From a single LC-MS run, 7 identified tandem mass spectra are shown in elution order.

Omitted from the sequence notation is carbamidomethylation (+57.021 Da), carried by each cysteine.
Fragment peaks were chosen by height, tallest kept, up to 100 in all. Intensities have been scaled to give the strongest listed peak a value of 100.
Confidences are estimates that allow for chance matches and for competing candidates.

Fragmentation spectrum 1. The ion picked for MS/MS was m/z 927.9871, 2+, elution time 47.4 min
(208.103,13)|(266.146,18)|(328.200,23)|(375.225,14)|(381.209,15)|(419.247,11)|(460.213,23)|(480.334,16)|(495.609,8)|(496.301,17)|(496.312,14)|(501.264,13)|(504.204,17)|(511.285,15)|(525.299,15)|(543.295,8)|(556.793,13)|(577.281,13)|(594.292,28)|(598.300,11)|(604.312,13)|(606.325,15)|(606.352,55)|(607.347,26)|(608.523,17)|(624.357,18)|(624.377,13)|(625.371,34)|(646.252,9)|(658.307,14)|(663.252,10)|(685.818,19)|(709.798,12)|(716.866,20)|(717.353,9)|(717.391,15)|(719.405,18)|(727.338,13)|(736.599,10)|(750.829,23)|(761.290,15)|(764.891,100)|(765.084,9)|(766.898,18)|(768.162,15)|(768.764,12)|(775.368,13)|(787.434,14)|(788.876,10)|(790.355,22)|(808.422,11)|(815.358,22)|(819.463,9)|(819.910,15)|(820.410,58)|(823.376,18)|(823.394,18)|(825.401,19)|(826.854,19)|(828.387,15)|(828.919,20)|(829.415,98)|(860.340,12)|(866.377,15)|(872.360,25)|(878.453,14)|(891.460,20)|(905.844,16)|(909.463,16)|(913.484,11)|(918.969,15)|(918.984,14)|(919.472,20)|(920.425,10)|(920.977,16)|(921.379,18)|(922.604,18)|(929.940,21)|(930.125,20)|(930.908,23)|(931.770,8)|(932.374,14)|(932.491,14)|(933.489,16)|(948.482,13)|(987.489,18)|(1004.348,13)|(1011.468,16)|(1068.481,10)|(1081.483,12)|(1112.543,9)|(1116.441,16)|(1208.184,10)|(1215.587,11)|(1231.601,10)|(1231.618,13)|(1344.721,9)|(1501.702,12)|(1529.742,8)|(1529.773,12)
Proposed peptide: VVQPSLPDSNTITQDLK
Est. probability: 90%
Observed mass: 1853.960 Da
Identified fragments: 375.225 y3 | 932.491 y8 | 1231.618 y11 | 1344.721 y12 | 764.891 y14++ | 828.919 y15++ | 878.453 y16++ | 511.285 b5 | 624.377 b6 | 501.264 y9-H2O++ | 819.910 y15-H2O++ | 820.410 y15-NH3++ | 606.352 b6-H2O | 607.347 b6-NH3 | 918.984 precursor-H2O++ | 919.472 precursor-NH3++ | 933.489 y8 isotope

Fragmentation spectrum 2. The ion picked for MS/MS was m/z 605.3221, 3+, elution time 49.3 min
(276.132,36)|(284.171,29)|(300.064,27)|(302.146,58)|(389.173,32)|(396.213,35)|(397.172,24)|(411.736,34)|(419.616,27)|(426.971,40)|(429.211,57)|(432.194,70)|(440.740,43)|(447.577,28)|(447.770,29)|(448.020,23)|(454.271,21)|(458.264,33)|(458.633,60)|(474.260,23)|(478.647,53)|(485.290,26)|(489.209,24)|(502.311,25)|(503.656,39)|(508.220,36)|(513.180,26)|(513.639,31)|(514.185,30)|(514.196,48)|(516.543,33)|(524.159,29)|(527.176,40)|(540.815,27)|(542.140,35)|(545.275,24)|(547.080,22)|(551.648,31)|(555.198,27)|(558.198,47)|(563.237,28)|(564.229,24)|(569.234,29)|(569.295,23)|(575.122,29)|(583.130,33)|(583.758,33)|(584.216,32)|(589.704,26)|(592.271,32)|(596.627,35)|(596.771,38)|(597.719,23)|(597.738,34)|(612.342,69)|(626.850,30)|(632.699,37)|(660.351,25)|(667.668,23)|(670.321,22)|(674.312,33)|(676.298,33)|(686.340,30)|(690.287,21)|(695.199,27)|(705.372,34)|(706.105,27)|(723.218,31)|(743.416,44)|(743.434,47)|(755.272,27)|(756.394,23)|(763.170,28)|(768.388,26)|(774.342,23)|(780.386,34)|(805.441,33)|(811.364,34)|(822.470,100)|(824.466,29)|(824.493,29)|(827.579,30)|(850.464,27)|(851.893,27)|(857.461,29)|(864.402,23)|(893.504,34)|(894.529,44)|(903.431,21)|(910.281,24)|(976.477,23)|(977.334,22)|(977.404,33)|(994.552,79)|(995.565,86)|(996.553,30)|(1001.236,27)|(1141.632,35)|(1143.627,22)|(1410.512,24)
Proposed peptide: TAGAIMQFTAPIQLSHK
Est. probability: 90%
Observed mass: 1812.944 Da
Identified fragments: 284.171 y2 | 612.342 y5 | 822.470 y7 | 411.736 y7++ | 893.504 y8 | 994.552 y9 | 1141.632 y10 | 545.275 b6 | 805.441 y7-NH3 | 903.431 b9-H2O

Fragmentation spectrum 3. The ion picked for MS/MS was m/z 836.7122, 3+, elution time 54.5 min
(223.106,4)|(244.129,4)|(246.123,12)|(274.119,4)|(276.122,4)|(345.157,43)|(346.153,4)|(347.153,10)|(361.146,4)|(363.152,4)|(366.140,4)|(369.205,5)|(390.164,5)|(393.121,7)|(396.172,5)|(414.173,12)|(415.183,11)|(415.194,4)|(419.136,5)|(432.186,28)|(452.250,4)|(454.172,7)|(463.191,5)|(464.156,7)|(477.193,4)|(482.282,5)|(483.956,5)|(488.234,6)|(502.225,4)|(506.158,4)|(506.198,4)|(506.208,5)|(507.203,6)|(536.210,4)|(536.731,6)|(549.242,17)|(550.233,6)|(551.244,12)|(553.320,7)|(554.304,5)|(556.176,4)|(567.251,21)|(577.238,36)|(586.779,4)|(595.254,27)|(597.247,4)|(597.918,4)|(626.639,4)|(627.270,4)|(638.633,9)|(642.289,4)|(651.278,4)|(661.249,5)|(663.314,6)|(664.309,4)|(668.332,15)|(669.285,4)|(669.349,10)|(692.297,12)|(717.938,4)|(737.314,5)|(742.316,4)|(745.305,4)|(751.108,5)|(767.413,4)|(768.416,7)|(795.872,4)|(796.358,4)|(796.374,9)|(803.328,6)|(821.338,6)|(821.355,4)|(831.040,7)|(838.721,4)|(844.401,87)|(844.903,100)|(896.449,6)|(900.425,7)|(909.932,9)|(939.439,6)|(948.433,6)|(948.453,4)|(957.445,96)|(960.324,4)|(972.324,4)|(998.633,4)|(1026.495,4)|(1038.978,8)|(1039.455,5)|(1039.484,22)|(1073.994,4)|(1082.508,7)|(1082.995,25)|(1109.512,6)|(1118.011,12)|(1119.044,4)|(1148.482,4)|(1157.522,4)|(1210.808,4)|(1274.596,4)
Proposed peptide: CLASYPEPPGYTFEEVDALGHR
Est. probability: 99%
Observed mass: 2507.115 Da
Identified fragments: 369.205 y3 | 482.282 y4 | 553.320 y5 | 668.332 y6 | 767.413 y7 | 896.449 y8 | 586.779 y10++ | 795.872 y14++ | 844.401 y15++ | 957.445 y17++ | 1038.978 y18++ | 1082.508 y19++ | 1118.011 y20++ | 274.119 b2 | 345.157 b3 | 432.186 b4 | 595.254 b5 | 692.297 b6 | 821.355 b7 | 900.425 y16-NH3++ | 948.453 y17-H2O++ | 1073.994 y19-NH3++ | 1109.512 y20-NH3++ | 414.173 b4-H2O | 577.238 b5-H2O | 803.328 b7-H2O | 246.123 a2 | 664.309 a6 | 831.040 precursor-NH3+++ | 390.164 internal YPE | 415.194 internal PPGY | 477.193 internal SYPE | 507.203 internal TFEE | 844.903 y15++ isotope

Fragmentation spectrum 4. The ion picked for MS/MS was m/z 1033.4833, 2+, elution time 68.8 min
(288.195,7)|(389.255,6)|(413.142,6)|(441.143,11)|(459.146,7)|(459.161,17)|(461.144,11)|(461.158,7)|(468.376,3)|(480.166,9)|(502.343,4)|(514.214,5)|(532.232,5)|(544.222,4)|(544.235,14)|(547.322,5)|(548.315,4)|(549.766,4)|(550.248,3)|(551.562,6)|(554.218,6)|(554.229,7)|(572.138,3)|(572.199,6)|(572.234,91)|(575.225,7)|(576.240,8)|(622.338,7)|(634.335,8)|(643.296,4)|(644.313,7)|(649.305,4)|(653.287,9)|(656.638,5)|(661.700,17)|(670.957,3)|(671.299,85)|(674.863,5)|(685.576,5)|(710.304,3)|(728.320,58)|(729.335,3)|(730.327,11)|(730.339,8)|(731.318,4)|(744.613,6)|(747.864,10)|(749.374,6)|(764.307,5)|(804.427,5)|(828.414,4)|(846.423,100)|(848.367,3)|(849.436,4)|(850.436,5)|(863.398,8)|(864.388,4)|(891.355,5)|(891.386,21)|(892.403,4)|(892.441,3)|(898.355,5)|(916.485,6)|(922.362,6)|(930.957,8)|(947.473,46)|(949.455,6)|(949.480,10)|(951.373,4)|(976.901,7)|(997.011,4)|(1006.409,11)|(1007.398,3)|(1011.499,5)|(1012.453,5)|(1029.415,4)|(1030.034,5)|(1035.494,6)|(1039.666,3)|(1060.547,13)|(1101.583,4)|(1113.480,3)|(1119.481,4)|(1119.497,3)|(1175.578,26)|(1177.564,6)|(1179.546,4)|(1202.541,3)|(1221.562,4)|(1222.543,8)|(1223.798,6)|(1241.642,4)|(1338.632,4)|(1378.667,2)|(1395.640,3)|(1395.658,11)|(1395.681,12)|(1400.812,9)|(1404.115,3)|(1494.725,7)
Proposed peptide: [Gln->pyro-Glu]-QMSEIVGYDLTPDSGTTLR
Est. probability: 99%
Observed mass: 2064.952 Da
Identified fragments: 389.255 y3 | 547.322 y5 | 634.335 y6 | 749.374 y7 | 846.423 y8 | 947.473 y9 | 1060.547 y10 | 1175.578 y11 | 1338.632 y12 | 1395.681 y13 | 1494.725 y14 | 747.864 y14++ | 804.427 y15++ | 459.161 b4 | 572.234 b5 | 671.299 b6 | 728.320 b7 | 891.386 b8 | 1006.409 b9 | 1119.497 b10 | 828.414 y8-H2O | 1378.667 y13-NH3 | 441.143 b4-H2O | 554.229 b5-H2O | 653.287 b6-H2O | 710.304 b7-H2O | 1202.541 b11-H2O | 544.235 a5

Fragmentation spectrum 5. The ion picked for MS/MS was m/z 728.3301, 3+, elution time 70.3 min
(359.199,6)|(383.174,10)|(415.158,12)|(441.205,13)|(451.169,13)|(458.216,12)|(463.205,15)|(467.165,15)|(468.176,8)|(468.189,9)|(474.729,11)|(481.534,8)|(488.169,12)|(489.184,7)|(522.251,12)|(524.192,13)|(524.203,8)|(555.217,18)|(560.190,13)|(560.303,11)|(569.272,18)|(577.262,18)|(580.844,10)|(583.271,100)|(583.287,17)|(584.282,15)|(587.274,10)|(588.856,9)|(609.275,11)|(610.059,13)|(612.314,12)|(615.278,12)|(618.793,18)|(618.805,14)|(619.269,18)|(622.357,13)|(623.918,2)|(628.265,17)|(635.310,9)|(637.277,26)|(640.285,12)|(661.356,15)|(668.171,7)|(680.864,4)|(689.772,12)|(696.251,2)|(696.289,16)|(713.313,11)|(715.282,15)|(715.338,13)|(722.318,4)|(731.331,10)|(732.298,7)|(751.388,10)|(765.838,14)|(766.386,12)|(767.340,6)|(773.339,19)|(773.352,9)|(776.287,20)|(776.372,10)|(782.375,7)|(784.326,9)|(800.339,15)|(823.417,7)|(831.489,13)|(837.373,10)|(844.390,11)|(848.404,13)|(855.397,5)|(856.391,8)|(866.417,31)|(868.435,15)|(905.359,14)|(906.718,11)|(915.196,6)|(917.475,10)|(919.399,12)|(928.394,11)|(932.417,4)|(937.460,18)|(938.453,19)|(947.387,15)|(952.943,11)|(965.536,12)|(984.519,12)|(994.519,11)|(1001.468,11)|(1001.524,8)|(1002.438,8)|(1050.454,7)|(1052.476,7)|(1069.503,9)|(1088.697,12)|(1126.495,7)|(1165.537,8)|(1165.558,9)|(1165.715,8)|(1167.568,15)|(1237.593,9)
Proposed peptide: YSESGIYFAPMADSLQEFK
Est. probability: 90%
Observed mass: 2181.968 Da
Identified fragments: 751.388 y6 | 866.417 y7 | 937.460 y8 | 1165.558 y10 | 583.287 y10++ | 618.805 y11++ | 524.203 b5 | 637.277 b6 | 800.339 b7 | 848.404 y7-H2O | 1001.468 y18-H2O++ | 619.269 b6-H2O

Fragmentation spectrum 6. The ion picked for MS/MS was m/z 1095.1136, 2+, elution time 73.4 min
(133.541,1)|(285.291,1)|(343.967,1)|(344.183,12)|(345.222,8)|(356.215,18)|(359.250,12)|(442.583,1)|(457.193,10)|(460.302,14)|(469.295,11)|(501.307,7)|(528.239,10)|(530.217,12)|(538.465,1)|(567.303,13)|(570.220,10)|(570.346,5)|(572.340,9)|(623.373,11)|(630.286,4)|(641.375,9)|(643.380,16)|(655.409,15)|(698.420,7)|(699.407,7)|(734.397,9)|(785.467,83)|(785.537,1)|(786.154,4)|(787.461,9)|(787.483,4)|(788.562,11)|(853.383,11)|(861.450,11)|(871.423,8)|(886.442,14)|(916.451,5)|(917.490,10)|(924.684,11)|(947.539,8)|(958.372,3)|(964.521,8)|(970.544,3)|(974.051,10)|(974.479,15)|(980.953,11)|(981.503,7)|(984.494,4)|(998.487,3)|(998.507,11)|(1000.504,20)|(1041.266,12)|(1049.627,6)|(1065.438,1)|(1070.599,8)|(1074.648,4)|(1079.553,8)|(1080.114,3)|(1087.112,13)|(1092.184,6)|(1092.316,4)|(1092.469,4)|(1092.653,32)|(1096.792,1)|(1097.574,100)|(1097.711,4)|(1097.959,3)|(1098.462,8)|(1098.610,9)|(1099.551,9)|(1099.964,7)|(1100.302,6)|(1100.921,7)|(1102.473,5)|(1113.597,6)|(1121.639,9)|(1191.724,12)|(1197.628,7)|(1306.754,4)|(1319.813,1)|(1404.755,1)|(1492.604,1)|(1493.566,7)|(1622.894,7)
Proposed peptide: EILITAGGENVPPIPVETLVK
Est. probability: 90%
Observed mass: 2188.213 Da
Identified fragments: 460.302 y4 | 785.467 y7 | 1092.653 y10 | 1191.724 y11 | 974.051 y19++ | 356.215 b3 | 469.295 b4 | 570.346 b5 | 641.375 b6 | 998.507 b10 | 1097.574 b11 | 1404.755 b14 | 1074.648 y10-H2O | 623.373 b6-H2O | 1079.553 b11-H2O

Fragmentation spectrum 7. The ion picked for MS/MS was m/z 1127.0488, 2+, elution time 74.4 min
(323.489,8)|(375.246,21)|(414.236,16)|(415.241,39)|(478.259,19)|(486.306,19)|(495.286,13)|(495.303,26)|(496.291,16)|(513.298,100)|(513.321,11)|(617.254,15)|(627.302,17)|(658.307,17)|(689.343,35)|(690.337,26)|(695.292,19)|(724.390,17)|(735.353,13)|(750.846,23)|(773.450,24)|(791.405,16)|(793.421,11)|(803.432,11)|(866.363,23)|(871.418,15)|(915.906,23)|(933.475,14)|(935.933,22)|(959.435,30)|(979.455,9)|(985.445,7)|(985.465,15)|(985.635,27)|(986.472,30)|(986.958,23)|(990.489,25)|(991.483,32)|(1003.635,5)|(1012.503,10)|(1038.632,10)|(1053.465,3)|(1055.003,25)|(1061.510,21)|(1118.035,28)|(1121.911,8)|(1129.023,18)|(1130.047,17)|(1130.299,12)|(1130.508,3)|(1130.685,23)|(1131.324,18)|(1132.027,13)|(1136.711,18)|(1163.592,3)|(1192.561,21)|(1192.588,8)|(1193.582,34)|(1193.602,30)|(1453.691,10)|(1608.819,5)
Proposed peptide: LAVTQPNSSFFAGMLEGELNK
Est. probability: 90%
Observed mass: 2252.083 Da
Identified fragments: 689.343 y6 | 933.475 y8 | 990.489 y9 | 1061.510 y10 | 985.465 y18++ | 513.298 b5 | 724.390 b7 | 1192.588 b11 | 495.286 b5-H2O | 793.421 b8-H2O | 1118.035 precursor-H2O++

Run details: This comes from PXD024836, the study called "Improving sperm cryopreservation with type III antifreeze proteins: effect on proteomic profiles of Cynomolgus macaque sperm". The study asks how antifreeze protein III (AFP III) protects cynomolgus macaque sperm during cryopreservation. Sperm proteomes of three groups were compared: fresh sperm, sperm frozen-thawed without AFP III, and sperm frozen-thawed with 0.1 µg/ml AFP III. Experimental condition: organism: Macaca fascicularis; material: sperm. Digestion of the proteins employed trypsin. Recorded on timsTOF Pro.